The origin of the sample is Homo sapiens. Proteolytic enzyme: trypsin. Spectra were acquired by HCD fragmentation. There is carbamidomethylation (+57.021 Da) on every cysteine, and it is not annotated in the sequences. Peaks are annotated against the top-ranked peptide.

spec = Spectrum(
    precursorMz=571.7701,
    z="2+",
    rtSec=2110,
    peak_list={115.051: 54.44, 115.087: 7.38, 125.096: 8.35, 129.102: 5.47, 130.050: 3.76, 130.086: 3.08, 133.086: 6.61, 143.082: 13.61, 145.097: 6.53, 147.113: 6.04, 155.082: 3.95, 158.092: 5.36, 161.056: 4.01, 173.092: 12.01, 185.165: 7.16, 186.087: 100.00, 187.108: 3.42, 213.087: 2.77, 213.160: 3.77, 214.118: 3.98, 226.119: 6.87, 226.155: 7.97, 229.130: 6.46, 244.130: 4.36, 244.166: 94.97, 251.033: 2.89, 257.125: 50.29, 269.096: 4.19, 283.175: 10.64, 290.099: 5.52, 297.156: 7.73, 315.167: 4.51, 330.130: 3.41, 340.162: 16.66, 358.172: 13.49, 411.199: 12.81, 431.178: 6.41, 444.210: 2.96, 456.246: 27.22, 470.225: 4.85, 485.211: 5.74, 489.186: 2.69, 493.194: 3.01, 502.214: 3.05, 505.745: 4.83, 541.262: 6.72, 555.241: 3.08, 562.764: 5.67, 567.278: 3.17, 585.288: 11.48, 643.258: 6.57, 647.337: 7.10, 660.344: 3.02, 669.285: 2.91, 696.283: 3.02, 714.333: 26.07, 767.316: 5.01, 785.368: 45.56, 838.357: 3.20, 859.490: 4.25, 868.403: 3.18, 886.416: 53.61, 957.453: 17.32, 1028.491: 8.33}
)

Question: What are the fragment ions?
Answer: y1 +K at 147.113 | y2 +P at 244.166 | y4 +PD at 456.246 | y5 +E at 585.288 | y6 +E at 714.333 | y7 +A at 785.368 | y8 +T at 886.416 | y9 +A at 957.453 | y10 +A at 1028.491 | b1 +(+43.01)-A at 115.051 | b2 +A at 186.087 | b3 +A at 257.125 | b4 +T at 358.172 | y1-H2O at 129.102 | y1-NH3 at 130.086 | y2-H2O at 226.155 | y5-H2O at 567.278 | y8-H2O at 868.403 | y9-H2O²⁺ at 470.225 | y10-H2O²⁺ at 505.745 | b4-H2O at 340.162 | b5-H2O at 411.199 | b7-H2O at 669.285 | a2 at 158.092 | a3 at 229.130 | parent-H2O²⁺ at 562.764 | internal-AA-CO at 115.087 | internal-AA at 143.082 | internal-AT-CO at 145.097 | internal-AT-H2O at 155.082 | internal-AT at 173.092 | internal-PD at 213.087 | internal-AAT-H2O at 226.119 | internal-AAT at 244.130 | internal-AATA at 315.167 | internal-AEE at 330.130 | internal-TAEE at 431.178

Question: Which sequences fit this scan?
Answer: (+43.01)-AAATAEEPDPK (0.99)

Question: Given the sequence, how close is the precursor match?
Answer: Referenced to the computed m/z of 571.7698, the error is +0.5 ppm.